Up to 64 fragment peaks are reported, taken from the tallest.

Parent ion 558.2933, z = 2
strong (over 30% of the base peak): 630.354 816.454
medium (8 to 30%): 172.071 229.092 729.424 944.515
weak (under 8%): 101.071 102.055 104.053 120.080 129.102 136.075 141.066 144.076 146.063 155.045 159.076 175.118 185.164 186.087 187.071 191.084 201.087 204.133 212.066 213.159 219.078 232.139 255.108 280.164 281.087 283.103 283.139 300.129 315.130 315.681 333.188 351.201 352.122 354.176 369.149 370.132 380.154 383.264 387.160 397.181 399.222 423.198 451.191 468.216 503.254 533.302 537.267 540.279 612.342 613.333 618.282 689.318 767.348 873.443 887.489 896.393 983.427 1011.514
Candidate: NGGASVPSITGR [0.99]
Elemental formula: C45H78N16O17; Calculated mass: 1114.5731 Da; Explained intensity: 66%; Cleavages seen: 9 of 11; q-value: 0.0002; Species: Vibrio cholerae; Measured neutral mass: 1114.572 Da
Ions assigned: 630.354: y6 | 816.454: y8 | 229.092: b3 | 172.071: b2 | 729.424: y7 | 944.515: y10 | 887.489: y9 | 300.129: b4 | 369.149: b5-H2O | 613.333: y6-NH3 | 175.118: y1 | 370.132: b5-NH3 | 212.066: b3-NH3 | 399.222: internal-PSIT | 283.103: b4-NH3 | 612.342: y6-H2O | 333.188: y3 | 159.076: internal-AS | 533.302: y5 | 144.076: a2 | 468.216: b6-H2O | 387.160: b5 | 186.087: internal-GGA | 232.139: y2 | 141.066: internal-AS-H2O | 315.681: y6^2+ | 155.045: b2-NH3

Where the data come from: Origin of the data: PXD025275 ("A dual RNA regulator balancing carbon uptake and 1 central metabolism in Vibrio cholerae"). The sample was obtained from Vibrio cholerae O1 biovar El Tor str. N16961. The sample: material: cell lysate immunoprecipitate; genotype: wild type with SPA-tagged vcdP over-expression plasmid; treatment: anti-FLAG pull-down; medium: LB; time: mid-log phase. The protease used was trypsin. Measured on Q Exactive Plus (HCD).